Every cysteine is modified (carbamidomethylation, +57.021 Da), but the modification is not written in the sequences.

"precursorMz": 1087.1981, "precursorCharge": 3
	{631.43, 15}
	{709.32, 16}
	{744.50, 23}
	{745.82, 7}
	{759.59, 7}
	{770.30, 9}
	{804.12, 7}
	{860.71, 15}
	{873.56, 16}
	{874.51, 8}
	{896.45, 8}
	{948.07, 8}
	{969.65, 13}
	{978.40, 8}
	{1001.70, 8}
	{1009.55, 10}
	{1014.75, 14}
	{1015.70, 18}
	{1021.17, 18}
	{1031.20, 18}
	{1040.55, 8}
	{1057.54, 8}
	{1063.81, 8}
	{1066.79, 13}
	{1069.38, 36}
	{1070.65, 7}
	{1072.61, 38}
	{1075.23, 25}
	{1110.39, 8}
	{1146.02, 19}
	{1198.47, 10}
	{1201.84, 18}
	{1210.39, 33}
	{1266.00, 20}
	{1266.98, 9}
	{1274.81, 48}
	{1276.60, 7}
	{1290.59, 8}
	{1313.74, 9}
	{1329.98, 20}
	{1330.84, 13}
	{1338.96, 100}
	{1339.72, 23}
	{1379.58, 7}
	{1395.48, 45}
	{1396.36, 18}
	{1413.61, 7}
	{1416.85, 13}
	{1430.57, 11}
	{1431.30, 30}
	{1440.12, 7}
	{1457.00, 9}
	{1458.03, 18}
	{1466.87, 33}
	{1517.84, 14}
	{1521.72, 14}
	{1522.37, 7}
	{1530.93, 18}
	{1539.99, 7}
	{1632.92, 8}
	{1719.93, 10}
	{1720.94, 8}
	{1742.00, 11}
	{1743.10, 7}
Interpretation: AQQAAIKEEASAN(+0.98)NLSDTSQEAQEIQEAKR
Estimated probability: 0.55
Could also be: AQQAAIKEEASANN(+0.98)LSDTSQEAQEIQEAKR, 0.15; AQQAAIKEEASANNLSDTSQ(+0.98)EAQEIQEAKR, 0.15; AQQAAIKEEASANNLSDTSQEAQEIQEAKR with an M+1 precursor, 0.05
Protein: Uncharacterized protein (NWMN_1631, A0A0H3KH29)
Residues: 102-131
Neutral mass: 3258.572 Da
Peak assignments (first sequence):
	{631.43, 15} y5
	{709.32, 16} n/a
	{744.50, 23} y6
	{745.82, 7} n/a
	{759.59, 7} y13^2
	{770.30, 9} n/a
	{804.12, 7} n/a
	{860.71, 15} y15^2
	{873.56, 16} y7
	{874.51, 8} y7 13C
	{896.45, 8} n/a
	{948.07, 8} n/a
	{969.65, 13} b9
	{978.40, 8} y27^3
	{1001.70, 8} y8
	{1009.55, 10} n/a
	{1014.75, 14} n/a
	{1015.70, 18} n/a
	{1021.17, 18} b20-18^2 or y28^3
	{1031.20, 18} n/a
	{1040.55, 8} b10
	{1057.54, 8} n/a
	{1063.81, 8} y29^3
	{1066.79, 13} n/a
	{1069.38, 36} n/a
	{1070.65, 7} n/a
	{1072.61, 38} y9
	{1075.23, 25} n/a
	{1110.39, 8} n/a
	{1146.02, 19} y21^2
	{1198.47, 10} n/a
	{1201.84, 18} y22-18^2 or y10
	{1210.39, 33} y22^2
	{1266.00, 20} n/a
	{1266.98, 9} n/a
	{1274.81, 48} y23^2
	{1276.60, 7} n/a
	{1290.59, 8} n/a
	{1313.74, 9} b13
	{1329.98, 20} n/a
	{1330.84, 13} n/a
	{1338.96, 100} y24^2
	{1339.72, 23} n/a
	{1379.58, 7} n/a
	{1395.48, 45} y25^2
	{1396.36, 18} n/a
	{1413.61, 7} n/a
	{1416.85, 13} y12
	{1430.57, 11} n/a
	{1431.30, 30} y26^2
	{1440.12, 7} n/a
	{1457.00, 9} n/a
	{1458.03, 18} n/a
	{1466.87, 33} y27^2
	{1517.84, 14} y13
	{1521.72, 14} n/a
	{1522.37, 7} n/a
	{1530.93, 18} y28^2
	{1539.99, 7} n/a
	{1632.92, 8} y14
	{1719.93, 10} y15
	{1720.94, 8} y15 13C
	{1742.00, 11} n/a
	{1743.10, 7} n/a

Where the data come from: Species: Staphylococcus aureus subsp. aureus str. Newman. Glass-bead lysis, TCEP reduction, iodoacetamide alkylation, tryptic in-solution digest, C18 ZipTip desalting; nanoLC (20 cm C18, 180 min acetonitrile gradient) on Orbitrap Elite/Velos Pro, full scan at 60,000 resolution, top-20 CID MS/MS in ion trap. The enzyme used for digestion was trypsin. Method used for fragmentation: CID. Low-resolution MS/MS; allow 0.5 m/z on fragment masses.